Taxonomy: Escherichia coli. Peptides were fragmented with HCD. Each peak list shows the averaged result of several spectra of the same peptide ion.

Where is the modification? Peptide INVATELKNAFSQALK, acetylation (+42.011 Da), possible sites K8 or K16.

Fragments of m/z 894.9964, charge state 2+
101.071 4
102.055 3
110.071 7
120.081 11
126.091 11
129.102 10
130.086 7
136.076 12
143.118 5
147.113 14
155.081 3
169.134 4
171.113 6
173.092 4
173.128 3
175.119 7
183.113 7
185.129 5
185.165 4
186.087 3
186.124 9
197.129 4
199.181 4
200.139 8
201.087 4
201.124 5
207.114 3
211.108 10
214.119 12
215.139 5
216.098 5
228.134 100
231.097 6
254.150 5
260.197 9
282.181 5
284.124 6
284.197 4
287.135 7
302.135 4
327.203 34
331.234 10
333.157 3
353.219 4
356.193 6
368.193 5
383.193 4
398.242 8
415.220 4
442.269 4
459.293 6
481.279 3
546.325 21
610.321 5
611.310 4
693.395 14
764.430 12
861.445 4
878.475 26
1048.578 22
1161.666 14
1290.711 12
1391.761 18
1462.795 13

site: K8 | peptide: INVATELK[Acetyl]NAFSQALK. It is K8, and not K16, that fits y(1) at 147.113, y(5) at 546.325 and y(8) at 878.475.

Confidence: almost certain, 99%
Peak labels: {"Q immonium": 101.07, "E immonium": 102.06, "F immonium": 120.08, "K(ac)-NH3 immonium": 126.09, "y(1)-H2O": 129.10, "y(1)-NH3": 130.09, "K(ac) immonium": 143.12, "y(1)": 147.11, "internal-AT-H2O": 155.08, "internal-VA": 171.11, "internal-AT": 173.09, "internal-AL": 185.13, "internal-NA": 186.09, "internal-NV-CO": 186.12, "a(2)": 200.14, "b(2)-NH3": 211.11, "internal-NV": 214.12, "internal-SQ": 216.10, "b(2)": 228.13, "internal-TE": 231.10, "y(2)": 260.20, "internal-ATE-H2O": 284.12, "internal-LK[Acetyl]": 284.20, "internal-SQA": 287.14, "internal-ATE": 302.14, "b(3)": 327.20, "y(3)": 331.23, "internal-NAF": 333.16, "internal-K[Acetyl]NA": 356.19, "b(4)": 398.24, "internal-ATEL": 415.22, "y(4)-NH3": 442.27, "y(4)": 459.29, "b(5)-H2O": 481.28, "y(5)": 546.33, "b(6)-H2O": 610.32, "b(6)-NH3": 611.31, "y(6)": 693.40, "y(7)": 764.43, "y(8)-NH3": 861.45, "y(8)": 878.48, "y(9)": 1048.58, "y(10)": 1161.67, "y(11)": 1290.71, "y(12)": 1391.76, "y(13)": 1462.80}